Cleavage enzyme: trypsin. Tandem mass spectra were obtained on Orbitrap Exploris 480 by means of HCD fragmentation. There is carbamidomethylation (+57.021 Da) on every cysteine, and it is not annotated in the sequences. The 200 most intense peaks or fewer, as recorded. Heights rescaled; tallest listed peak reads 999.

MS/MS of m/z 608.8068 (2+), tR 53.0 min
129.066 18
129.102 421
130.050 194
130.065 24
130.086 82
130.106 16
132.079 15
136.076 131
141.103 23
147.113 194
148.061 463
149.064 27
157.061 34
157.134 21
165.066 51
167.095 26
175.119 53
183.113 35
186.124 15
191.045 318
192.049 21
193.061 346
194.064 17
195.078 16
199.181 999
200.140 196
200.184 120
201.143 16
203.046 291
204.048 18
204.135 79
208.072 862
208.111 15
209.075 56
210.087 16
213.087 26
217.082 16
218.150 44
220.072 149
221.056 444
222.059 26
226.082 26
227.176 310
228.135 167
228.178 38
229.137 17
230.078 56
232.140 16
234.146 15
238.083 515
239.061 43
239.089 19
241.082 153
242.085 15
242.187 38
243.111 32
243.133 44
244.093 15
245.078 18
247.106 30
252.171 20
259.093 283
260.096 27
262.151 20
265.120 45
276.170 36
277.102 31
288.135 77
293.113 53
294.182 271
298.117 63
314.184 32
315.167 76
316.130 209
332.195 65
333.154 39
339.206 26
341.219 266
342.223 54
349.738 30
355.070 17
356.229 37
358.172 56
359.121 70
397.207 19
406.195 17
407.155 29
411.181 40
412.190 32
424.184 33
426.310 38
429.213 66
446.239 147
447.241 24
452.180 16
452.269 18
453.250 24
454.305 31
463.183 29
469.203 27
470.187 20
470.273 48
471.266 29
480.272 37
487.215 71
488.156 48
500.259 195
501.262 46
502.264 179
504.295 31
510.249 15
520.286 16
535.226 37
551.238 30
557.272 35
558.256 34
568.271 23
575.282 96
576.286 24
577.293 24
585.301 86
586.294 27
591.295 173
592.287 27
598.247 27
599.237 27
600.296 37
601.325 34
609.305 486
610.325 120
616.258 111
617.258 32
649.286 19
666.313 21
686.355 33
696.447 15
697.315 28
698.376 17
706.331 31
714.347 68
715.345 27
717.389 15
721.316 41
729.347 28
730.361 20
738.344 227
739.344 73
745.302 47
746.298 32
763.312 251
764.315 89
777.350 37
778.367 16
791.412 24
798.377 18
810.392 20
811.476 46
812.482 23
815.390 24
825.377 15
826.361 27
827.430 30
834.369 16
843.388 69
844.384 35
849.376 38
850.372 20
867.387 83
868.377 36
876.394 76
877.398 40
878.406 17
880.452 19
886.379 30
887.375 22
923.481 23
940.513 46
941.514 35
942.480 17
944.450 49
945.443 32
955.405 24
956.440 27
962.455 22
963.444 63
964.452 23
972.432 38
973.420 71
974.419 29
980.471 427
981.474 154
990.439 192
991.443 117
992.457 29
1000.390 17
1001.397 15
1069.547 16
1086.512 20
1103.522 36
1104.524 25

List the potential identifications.
LLNIKNDEEE
P(correct): 99%

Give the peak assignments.
199.181 a2, 148.061 y1, 227.176 b2, 259.093 y2-H2O, 341.219 b3, 763.312 y6, 130.050 y1-H2O, 990.439 y8, 200.184 a2 13C, 991.443 y8 13C, 764.315 y6 13C, 876.394 y7, 973.420 y8-NH3, 487.215 y8-NH3++, 359.121 int(NDE), 358.172 int(KND), 342.223 b3 13C, 470.273 int(NIKN), 745.302 y6-H2O, 940.513 b8, 811.476 b7, 877.398 y7 13C, 426.310 a4, 228.178 b2 13C, 972.432 y8-H2O, 356.229 int(NIK), 600.296 prec-NH3++, 1103.522 y9, 941.514 b8 13C, 454.305 b4, 277.102 y2, 974.419 y8-NH3 13C, 260.096 y2-H2O 13C, 149.064 y1 13C, 1104.524 y9 13C, 812.482 b7 13C, 923.481 b8-NH3, 878.406 y7 13C2, 1069.547 b9, 696.447 b6

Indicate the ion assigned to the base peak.
Ion a2 is the peak at m/z 199.181: the first 2 residues (LL), charge 1+, minus CO.

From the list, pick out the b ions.
b2, b3, b4, b6, b7, b8 and b9.

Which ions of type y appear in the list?
y1, y2, y6, y7, y8 and y9.